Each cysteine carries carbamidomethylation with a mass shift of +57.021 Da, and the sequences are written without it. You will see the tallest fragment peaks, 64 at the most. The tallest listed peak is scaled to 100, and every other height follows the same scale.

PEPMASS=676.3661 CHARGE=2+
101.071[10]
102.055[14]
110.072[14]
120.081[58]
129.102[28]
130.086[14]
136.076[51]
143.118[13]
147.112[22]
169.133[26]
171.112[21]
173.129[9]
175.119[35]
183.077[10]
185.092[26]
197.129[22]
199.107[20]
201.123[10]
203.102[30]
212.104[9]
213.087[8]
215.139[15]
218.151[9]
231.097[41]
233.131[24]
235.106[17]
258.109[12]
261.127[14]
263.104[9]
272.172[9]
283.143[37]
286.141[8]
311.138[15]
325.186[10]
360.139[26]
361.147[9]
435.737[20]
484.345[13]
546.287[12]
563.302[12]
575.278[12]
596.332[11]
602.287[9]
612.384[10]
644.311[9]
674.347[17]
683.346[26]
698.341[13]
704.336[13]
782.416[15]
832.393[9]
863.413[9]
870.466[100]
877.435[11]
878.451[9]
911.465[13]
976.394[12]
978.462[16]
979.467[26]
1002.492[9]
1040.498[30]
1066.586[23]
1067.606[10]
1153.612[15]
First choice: TPSPVPVVSPSER - 0.99
Formula: C59H98N16O20
Calculated mass: 1350.7143 Da
Precursor mass error: +2.5 ppm
Share of listed intensity explained: 24%
Bonds covered: 6 of 12
From protein: Capping protein, Arp2/3 and myosin-I linker protein 2 isoform X1 (carmil2, A0AC58HU45)
Protein positions: 1284-1296
Protein's organism: Danio rerio
Marked peaks:
175.119 y1
575.278 y5
674.347 y6
870.466 y8
435.737 y8^2
1066.586 y10
1153.612 y11
199.107 b2
286.141 b3
171.112 a2
102.055 imm. E

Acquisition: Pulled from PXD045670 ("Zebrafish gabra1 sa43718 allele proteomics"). The sample under study is from Danio rerio. The sample: material: whole brain homogenate. Digestion: trypsin. Analysis was carried out on Q Exactive.